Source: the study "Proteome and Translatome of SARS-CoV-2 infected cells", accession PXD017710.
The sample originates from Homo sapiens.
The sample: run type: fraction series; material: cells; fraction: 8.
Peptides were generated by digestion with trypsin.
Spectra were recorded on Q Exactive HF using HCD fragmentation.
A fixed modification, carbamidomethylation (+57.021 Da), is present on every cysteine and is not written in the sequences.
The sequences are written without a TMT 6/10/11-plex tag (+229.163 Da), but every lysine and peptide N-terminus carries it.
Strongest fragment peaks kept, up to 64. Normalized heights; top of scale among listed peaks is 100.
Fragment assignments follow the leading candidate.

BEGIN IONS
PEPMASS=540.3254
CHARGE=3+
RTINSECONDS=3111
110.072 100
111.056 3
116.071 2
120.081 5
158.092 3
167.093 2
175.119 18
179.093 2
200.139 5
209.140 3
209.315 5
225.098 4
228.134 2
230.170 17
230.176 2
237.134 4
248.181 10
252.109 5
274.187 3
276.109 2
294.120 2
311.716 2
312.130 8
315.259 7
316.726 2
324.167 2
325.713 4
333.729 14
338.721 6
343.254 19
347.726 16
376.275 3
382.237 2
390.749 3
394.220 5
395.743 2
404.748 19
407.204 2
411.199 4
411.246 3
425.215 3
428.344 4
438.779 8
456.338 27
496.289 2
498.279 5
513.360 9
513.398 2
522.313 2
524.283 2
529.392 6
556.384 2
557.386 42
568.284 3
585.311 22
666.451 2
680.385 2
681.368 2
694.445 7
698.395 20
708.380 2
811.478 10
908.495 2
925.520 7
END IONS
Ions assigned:
110.072	imm H
158.092	y1-NH3
175.119	y1
200.139	int. NL-CO
209.140	int. HV-CO
225.098	int. SH
228.134	int. NL
230.170	cleaved tag
237.134	int. HV
252.109	int. HN
274.187	y2
294.120	int. SSH-H2O
312.130	int. SSH
315.259	a1
324.167	int. SHV
338.721	b4-H2O^2
343.254	b1
347.726	b4^2
394.220	y3-NH3
395.743	b5-H2O^2
404.748	b5^2
411.199	int. SSHV
411.246	y3
425.215	int. LSSH
428.344	a2
456.338	b2
498.279	y4
529.392	a3
557.386	b3
568.284	y5-NH3
585.311	y5
666.451	a4
680.385	y6-H2O
681.368	y6-NH3
694.445	b4
698.395	y6
811.478	y7
908.495	y8-NH3
925.520	y8
Sequence: LLTHNLLSSHVR
Confidence: confident, 99%
Modifications: only the fixed ones
Calculated monoisotopic mass: 1617.9518 Da
Precursor mass error: +1.6 ppm
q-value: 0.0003
Protein's organism: Homo sapiens